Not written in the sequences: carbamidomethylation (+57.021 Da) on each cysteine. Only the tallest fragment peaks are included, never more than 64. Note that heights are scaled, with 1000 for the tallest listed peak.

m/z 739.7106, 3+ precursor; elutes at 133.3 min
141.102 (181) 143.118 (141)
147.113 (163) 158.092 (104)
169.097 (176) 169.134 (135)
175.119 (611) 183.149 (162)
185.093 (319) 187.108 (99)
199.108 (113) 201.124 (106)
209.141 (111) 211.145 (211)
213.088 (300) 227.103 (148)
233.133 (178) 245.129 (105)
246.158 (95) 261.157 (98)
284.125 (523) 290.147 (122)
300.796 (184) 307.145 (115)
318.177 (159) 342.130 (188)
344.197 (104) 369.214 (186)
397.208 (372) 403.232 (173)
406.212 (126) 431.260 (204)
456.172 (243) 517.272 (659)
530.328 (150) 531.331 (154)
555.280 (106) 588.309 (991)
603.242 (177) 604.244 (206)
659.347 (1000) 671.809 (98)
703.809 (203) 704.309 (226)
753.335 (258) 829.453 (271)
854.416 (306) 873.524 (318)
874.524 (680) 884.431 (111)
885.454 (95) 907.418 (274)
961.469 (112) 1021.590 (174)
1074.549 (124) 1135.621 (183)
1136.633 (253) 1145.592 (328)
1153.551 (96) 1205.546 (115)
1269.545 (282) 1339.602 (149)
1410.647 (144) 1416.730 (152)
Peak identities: y1 147.113, a2 183.149, b2 211.145, y2 307.145, a4 369.214, b4 397.208, y3 406.212, y15++ 854.416, y7 907.418, y9 1153.551, y11 1339.602, y12 1410.647
Ranking:
#1 IPADLPSIAADFVEDKEVCK 90%
PTMs: only the fixed ones; Theoretical neutral mass: 2216.1035 Da; Mass error: +2.9 ppm; Share of listed intensity explained: 16%; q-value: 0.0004; Organism: Rattus norvegicus; Cleavage: one end was not made by the enzyme

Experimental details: The origin of the sample is Rattus norvegicus. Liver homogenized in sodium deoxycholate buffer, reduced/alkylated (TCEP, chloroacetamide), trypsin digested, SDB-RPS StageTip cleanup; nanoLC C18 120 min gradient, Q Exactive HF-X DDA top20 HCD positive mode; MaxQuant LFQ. Sample conditions: strain: Sprague-Dawley; material: liver; treatment: none (standard diet alone); dose: 0 mg/kg body weight; medium: standard diet; time: 12 weeks. Enzymatic digestion was performed using trypsin. Acquired with HCD fragmentation.